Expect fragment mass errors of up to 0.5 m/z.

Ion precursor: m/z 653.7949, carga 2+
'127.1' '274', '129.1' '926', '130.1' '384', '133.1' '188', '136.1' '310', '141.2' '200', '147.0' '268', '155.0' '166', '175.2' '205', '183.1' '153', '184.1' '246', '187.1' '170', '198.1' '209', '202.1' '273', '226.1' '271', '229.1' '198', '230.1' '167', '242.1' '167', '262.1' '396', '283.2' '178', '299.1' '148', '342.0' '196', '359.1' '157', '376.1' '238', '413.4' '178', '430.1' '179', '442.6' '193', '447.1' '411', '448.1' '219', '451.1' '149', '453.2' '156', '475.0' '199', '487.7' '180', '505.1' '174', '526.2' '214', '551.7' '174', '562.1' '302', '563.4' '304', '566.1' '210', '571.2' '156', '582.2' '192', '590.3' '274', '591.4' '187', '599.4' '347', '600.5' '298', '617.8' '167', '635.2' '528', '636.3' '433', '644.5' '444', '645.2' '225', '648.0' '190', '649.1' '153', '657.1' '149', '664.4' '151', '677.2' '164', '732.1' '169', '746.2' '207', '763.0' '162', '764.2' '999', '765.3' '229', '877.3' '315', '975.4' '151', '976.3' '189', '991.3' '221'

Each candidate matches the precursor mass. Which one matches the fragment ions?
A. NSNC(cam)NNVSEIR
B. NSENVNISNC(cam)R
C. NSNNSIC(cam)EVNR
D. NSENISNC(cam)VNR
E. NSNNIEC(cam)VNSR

Final answer: E, NSNNIEC(cam)VNSR. Matches (b and y ions) = 5 for A, 5 for B, 6 for C, 4 for D and 10 for E.

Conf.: confident
Interpreted peaks: y6 764.2; y5 635.2; p-H2O^2 644.5; y2 262.1; y7 877.3; b2 202.1; b2-H2O 184.1; y3 376.1; y6 M+1 765.3; y8 991.3; b5-NH3 526.2; y6-H2O 746.2; y1 175.2; y4 475.0; b4 430.1; y3-NH3 359.1; b3-NH3 299.1